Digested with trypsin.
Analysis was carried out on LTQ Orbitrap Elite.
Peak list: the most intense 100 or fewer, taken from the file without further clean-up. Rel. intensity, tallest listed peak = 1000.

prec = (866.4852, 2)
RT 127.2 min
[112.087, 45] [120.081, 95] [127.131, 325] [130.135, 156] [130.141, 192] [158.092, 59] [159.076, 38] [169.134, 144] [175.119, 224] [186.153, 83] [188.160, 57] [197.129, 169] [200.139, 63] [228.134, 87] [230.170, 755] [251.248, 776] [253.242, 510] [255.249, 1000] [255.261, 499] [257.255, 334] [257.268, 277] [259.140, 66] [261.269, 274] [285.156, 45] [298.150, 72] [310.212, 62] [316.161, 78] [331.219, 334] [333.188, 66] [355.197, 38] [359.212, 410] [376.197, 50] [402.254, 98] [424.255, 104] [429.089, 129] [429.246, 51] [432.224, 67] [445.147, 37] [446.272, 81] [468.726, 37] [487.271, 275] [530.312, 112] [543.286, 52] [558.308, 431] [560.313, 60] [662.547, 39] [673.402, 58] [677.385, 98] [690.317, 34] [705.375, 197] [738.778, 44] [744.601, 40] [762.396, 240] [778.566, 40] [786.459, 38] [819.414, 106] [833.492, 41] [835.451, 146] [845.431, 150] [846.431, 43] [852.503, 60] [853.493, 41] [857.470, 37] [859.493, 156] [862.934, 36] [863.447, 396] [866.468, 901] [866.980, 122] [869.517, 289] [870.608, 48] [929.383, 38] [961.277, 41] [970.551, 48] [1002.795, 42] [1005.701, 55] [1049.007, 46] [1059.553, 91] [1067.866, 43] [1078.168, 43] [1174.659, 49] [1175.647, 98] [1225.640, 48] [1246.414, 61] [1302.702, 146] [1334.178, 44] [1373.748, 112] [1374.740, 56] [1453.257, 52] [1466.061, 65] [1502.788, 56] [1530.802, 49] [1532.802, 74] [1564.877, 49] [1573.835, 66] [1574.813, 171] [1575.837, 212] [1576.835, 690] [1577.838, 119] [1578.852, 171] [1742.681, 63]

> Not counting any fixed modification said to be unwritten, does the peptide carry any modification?
Yes, as follows: a TMT 6/10/11-plex tag on the N-terminus.

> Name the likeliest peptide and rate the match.
(tmt)-EAGAFGTPVINLGTR (confidence 99%)

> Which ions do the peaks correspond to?
175.119: y1
333.188: y3
446.272: y4
560.313: y5
673.402: y6
869.517: y8
1174.659: y11
1302.702: y13
1373.748: y14
359.212: b1
487.271: b3
558.308: b4
705.375: b5
762.396: b6
863.447: b7
1059.553: b9
158.092: y1-NH3
259.140: y2-NH3
316.161: y3-NH3
429.246: y4-NH3
543.286: y5-NH3
852.503: y8-NH3
845.431: b7-H2O
331.219: a1
402.254: a2
530.312: a4
677.385: a5
835.451: a7
857.470: p-H2O^2+
285.156: int. NLG
310.212: int. PVI
355.197: int. GTPV
424.255: int. PVIN
112.087: imm(R-NH3)
120.081: imm(F)
230.170: tag ion
127.131: reporter ion
130.135: reporter ion
130.141: reporter ion
846.431: b7-H2O isotope
1374.740: y14 isotope